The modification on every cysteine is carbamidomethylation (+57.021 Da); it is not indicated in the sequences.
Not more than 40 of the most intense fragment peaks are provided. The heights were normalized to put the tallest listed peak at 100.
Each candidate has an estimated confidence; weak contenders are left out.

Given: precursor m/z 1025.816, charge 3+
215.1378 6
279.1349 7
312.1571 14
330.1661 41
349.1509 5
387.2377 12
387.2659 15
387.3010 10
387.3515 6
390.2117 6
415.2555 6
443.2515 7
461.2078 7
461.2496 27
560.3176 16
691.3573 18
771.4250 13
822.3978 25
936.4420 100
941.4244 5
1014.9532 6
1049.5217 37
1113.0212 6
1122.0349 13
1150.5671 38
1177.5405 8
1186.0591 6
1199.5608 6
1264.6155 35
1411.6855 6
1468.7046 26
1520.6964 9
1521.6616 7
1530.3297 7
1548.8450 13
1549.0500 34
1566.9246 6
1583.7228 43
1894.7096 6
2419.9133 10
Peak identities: 390.2117 -> y4, 461.2496 -> y5 +A, 560.3176 -> y6 +V, 691.3573 -> y7 +M, 822.3978 -> y8 +M, 936.4420 -> y9 +N, 1049.5217 -> y10 +I, 1150.5671 -> y11 +T, 1264.6155 -> y12 +N, 1411.6855 -> y13 +F, 1468.7046 -> y14 +G, 1583.7228 -> y15 +D, 1186.0591 -> y22++, 215.1378 -> b2 +LT, 330.1661 -> b3 +D, 443.2515 -> b4 +L, 1113.0212 -> y21-NH3++, 1177.5405 -> y22-NH3++, 312.1571 -> b3-H2O, 415.2555 -> a4, 461.2078 -> int. TDLM
Possible peptides: {"LTDLMMETLSNDKDGFNTINMMVASGAR": 0.99}
Mods: none
Chemical formula: C127H211N35O45S4
Explained intensity: 71%
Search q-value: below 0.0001
Measured neutral mass: 3074.426 Da

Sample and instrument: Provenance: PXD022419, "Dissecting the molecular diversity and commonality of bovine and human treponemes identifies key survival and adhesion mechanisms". Conditions of this sample: organism: Treponema phagedenis; material: cell pellet. Proteins were proteolysed with trypsin. Recorded on Q Exactive.